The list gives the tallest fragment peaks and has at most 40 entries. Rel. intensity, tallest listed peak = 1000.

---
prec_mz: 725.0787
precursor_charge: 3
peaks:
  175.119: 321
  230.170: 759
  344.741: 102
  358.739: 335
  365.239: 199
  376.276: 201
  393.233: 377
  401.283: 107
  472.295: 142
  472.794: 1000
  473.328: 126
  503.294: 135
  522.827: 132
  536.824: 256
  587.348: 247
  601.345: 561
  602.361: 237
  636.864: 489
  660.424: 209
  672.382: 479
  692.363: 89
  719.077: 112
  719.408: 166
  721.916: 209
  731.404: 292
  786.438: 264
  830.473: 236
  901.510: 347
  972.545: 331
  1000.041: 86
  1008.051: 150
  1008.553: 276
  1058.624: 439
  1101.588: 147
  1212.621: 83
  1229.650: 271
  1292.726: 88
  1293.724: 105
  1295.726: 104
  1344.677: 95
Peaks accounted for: y1 at 175.12; cleaved tag at 230.17; b2(2+) at 358.74; b4(2+) at 472.79; y4 at 503.29; b5(2+) at 536.82; b6(2+) at 601.35; y5 at 602.36; b7(2+) at 636.86; b8(2+) at 672.38; parent-18(3+) at 719.08; parent-17(3+) at 719.41; b9(2+) at 721.92; y6 at 731.40; b10(2+) at 786.44; y7 at 830.47; y8 at 901.51; y9 at 972.55; y10 at 1101.59; y11-17 at 1212.62; y11 at 1229.65; y12 at 1344.68
Putative peptide: (+229.16)-K(+229.16)EIDQEAAVEVSQLR (prob. 99%)
Modifications: a TMT 6/10/11-plex tag on the N-terminus and a TMT 6/10/11-plex tag on K1; Monoisotopic mass: 2172.2156 Da; Precursor mass error: -0.6 ppm; Matched intensity: 69%; Bond coverage: 11 of 14; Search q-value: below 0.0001; From protein: Cytochrome b-c1 complex subunit Rieske, mitochondrial (Uqcrfs1, P20788); Position in protein: 182-196; Protein's organism: Rattus norvegicus; Precursor neutral mass: 2172.214 Da; Stretches of unproven order: K1-E2, S12-L14

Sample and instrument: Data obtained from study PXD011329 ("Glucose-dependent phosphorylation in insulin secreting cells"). The origin of the sample is Rattus norvegicus. Sample conditions: strain: INS-1E; material: cell lysate; medium: Krebs-Ringer bicarbonate HEPES buffer; multiplexed conditions: high glucose 16.7 mM and low glucose 2.5 mM at 5, 30 and 60 min. Proteins were subjected to digestion with trypsin. Source instrument: LTQ Orbitrap Elite.